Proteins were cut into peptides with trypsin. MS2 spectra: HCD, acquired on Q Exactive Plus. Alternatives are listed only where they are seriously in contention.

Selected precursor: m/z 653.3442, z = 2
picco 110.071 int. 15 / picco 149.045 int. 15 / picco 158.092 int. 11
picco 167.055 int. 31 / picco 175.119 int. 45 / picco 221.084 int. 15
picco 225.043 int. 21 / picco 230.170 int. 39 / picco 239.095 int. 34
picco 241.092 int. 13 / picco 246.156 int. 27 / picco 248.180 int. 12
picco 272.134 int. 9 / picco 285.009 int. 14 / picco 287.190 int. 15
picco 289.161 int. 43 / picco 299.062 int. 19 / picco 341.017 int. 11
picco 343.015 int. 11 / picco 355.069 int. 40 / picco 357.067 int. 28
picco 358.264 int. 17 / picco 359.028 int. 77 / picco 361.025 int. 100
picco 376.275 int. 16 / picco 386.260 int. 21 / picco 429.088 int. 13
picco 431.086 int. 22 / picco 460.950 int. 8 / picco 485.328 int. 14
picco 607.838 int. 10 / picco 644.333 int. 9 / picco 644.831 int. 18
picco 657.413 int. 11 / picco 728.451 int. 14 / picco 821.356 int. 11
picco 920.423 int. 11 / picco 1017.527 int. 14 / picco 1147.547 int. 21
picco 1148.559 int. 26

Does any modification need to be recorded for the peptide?
Yes. Mods: a TMT 6/10/11-plex tag on the N-terminus and carbamidomethylation on C7.

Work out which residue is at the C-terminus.
That is arginine (R).

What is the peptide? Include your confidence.
(tmt)-GVVTAAC(cam)ENR
Confidence in the match: almost certain, 99%
Next best: -

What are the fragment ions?
158.092 → y1-NH3
175.119 → y1
230.170 → cleaved tag
272.134 → y2-NH3
287.190 → b1
289.161 → y2
358.264 → a2
386.260 → b2
485.328 → b3
644.333 → p-H2O²⁺
644.831 → p-NH3²⁺
657.413 → b5
728.451 → b6
821.356 → y7
920.423 → y8
1017.527 → b8

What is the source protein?
Class II fructose-bisphosphate aldolase family protein (DQK91_18125, A0A6P1ZG87), residues 38 to 47.

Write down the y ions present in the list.
y1, y2, y7 and y8.

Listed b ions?
b1, b2, b3, b5, b6 and b8.